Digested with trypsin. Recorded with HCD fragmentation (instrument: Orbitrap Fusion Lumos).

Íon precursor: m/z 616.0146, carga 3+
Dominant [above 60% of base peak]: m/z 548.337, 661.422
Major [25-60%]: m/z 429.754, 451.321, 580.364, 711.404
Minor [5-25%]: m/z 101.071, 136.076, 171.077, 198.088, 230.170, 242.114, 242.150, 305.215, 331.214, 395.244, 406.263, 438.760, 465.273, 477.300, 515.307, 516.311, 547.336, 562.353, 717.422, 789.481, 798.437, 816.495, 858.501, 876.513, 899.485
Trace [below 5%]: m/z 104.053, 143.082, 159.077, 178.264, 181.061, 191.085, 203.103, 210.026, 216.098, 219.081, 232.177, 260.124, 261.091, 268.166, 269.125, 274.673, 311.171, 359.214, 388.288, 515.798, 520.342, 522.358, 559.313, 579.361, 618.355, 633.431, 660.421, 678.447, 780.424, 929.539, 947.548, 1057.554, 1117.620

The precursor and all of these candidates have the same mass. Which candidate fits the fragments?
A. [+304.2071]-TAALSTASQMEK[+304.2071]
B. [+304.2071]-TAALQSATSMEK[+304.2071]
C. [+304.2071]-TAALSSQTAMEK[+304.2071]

It's B: [+304.2071]-TAALQSATSMEK[+304.2071]. Tally of matched b and y ions: 7 for A, 13 for B and 7 for C.

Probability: 99%
Fragment annotation: 101.071: imm. Q, 104.053: imm. M, 143.082: int AA, 159.077: int SA, 191.085: int SM-28, 198.088: int QS-18, 216.098: int QS, 219.081: int SM, 242.114: int SAT-18, 242.150: int LQ, 260.124: int SAT, 261.091: int ME, 305.215: cleaved tag, 406.263: b_1, 451.321: y_1, 477.300: b_2, 520.342: a_3, 548.337: b_3, 562.353: y_2-18, 580.364: y_2, 633.431: a_4, 661.422: b_4, 711.404: y_3, 780.424: y_4-18, 789.481: b_5, 798.437: y_4, 858.501: b_6-18, 876.513: b_6, 899.485: y_5, 929.539: b_7-18, 947.548: b_7, 1057.554: y_7, 1117.620: b_9-18